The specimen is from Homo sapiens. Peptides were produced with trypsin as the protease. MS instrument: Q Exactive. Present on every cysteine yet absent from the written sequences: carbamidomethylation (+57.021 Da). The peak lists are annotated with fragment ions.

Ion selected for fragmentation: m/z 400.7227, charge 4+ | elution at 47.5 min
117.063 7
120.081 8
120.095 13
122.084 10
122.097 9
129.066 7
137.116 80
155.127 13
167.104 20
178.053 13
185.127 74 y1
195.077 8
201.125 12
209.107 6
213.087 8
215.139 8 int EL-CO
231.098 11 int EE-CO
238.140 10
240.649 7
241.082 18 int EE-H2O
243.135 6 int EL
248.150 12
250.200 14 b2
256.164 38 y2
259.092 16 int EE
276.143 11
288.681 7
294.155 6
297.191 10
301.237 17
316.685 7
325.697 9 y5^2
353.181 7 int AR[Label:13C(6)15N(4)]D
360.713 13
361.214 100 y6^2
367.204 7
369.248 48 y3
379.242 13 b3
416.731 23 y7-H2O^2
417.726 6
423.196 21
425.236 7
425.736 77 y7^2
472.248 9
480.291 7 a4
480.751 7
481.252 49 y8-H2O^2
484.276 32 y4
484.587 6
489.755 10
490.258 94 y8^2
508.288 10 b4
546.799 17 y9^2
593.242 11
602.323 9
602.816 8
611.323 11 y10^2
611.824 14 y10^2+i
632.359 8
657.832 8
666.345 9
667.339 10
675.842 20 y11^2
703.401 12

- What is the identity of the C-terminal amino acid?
  The residue is arginine (R).

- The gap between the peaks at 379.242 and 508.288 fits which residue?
  A gap of 129.046 fits glutamate (E), residue mass 129.043.

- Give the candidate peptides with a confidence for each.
  LK[Label:13C(6)15N(2)]EELEEAR[Label:13C(6)15N(4)]DIAR[Label:13C(6)15N(4)]
Confidence: 99%

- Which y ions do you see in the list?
  y1, y2, y3, y4, y5, y6, y7, y8, y9, y10 and y11.

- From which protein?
  Eukaryotic translation initiation factor 4 gamma 1 (EIF4G1, Q04637), residues 880 to 892.